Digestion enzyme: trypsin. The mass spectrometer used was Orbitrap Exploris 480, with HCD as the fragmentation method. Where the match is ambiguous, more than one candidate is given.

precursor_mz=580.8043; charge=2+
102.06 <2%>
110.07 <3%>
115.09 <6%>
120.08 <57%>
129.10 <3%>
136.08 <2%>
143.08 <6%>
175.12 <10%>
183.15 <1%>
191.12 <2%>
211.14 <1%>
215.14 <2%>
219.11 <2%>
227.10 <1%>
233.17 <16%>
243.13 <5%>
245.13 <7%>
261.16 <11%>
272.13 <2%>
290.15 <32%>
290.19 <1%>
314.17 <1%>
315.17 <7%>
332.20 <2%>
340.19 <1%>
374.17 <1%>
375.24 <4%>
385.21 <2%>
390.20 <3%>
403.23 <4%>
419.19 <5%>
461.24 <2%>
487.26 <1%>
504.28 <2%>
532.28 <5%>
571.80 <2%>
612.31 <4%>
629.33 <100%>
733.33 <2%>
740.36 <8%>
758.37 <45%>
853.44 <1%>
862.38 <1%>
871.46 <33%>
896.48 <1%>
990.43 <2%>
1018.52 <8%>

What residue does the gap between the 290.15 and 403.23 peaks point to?
The residue mass of leucine or isoleucine (L/I) is 113.08, which matches the gap of 113.08.

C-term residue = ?
R (arginine).

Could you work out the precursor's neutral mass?
The m/z less the proton mass (1.00728), all multiplied by 2, is 1159.594 Da.

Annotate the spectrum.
[(175.12, "y1 +R"), (419.19, "y3 +ED"), (315.17, "y5++ +PL"), (758.37, "y6 +E"), (1018.52, "y8 +FL"), (143.08, "b2 +AA"), (290.15, "b3 +F"), (403.23, "b4 +L"), (532.28, "b5 +E"), (629.33, "b6 +P"), (871.46, "b8 +LE"), (612.31, "y5-NH3"), (740.36, "y6-H2O"), (853.44, "b8-H2O"), (115.09, "a2"), (375.24, "a4"), (504.28, "a5"), (571.80, "prec-H2O++"), (191.12, "internal-AF-CO"), (211.14, "internal-PL"), (215.14, "internal-LE-CO"), (219.11, "internal-AF"), (227.10, "internal-EP"), (233.17, "internal-FL-CO"), (243.13, "internal-LE"), (261.16, "internal-FL"), (332.20, "internal-AFL"), (340.19, "internal-LEP"), (390.20, "internal-FLE"), (461.24, "internal-AFLE"), (487.26, "internal-FLEP"), (102.06, "Imm-E"), (120.08, "Imm-F")]

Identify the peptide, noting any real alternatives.
1. AAFLEPLEDR 99%

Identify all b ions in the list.
b2, b3, b4, b5, b6 and b8.

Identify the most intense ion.
What appears at m/z 629.33 is b6, namely the first 6 residues (AAFLEP), charge 1+.